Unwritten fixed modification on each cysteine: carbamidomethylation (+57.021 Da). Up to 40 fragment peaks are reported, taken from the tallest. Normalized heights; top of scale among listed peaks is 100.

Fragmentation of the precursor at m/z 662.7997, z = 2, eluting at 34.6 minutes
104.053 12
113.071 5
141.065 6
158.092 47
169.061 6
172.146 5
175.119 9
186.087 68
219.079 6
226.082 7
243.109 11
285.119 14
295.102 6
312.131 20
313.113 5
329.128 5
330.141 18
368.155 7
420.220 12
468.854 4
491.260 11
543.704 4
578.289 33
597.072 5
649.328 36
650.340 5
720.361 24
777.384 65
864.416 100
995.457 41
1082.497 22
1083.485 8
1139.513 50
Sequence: NAGSMSGAASASASR [0.99]
Mods: none
Mass error: +0.8 ppm
Explained intensity: 89%
Measured neutral mass: 1323.585 Da
Order not fixed by the main ion series: N1-A2, S12-S14
Ion assignments:
104.053 12 M immonium
113.071 5 unassigned
141.065 6 unassigned
158.092 47 a2
169.061 6 b2-NH3
172.146 5 unassigned
175.119 9 y1
186.087 68 b2
219.079 6 SM internal
226.082 7 b3-NH3
243.109 11 b3
285.119 14 unassigned
295.102 6 unassigned
312.131 20 b4-H2O
313.113 5 b4-NH3
329.128 5 unassigned
330.141 18 b4
368.155 7 unassigned
420.220 12 y4
468.854 4 unassigned
491.260 11 y5
543.704 4 unassigned
578.289 33 y6
597.072 5 unassigned
649.328 36 y7
650.340 5 unassigned
720.361 24 y8
777.384 65 y9
864.416 100 y10
995.457 41 y11
1082.497 22 y12
1083.485 8 unassigned
1139.513 50 y13

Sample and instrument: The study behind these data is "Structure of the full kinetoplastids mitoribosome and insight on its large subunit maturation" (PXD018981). Organisms in this study: Leishmania tarentolae and Trypanosoma cruzi cruzi. Cleavage enzyme: trypsin. Data acquired on Q Exactive.